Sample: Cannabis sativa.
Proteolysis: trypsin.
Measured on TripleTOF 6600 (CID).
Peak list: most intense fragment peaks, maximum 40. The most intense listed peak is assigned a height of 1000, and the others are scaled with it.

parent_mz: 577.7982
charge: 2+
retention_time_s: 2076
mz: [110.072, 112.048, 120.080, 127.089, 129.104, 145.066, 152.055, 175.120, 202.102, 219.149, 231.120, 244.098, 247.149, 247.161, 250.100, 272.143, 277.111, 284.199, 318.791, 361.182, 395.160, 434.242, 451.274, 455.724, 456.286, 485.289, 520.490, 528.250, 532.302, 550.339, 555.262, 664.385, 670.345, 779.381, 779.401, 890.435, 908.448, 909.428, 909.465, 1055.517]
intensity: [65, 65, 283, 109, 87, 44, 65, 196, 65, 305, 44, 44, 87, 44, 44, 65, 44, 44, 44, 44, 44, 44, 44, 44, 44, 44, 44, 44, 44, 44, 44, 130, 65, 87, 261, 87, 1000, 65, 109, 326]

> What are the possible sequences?
VFEDNVYIR (prob. 99%)

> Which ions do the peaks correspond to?
908.448 → y(7)
1055.517 → y(8)
219.149 → a(2)
120.080 → immonium F
779.401 → y(6)
175.120 → y(1)
664.385 → y(5)
909.465 → y(7) isotope
247.149 → b(2)
890.435 → y(7)-H2O
434.242 → y(3)-NH3
451.274 → y(3)
528.250 → y(8)++
550.339 → y(4)

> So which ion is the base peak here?
What appears at m/z 908.448 is y(7), namely the last 7 residues (EDNVYIR), charge 1+.

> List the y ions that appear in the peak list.
y1, y3, y4, y5, y6, y7 and y8.

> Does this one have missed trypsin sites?
No, none.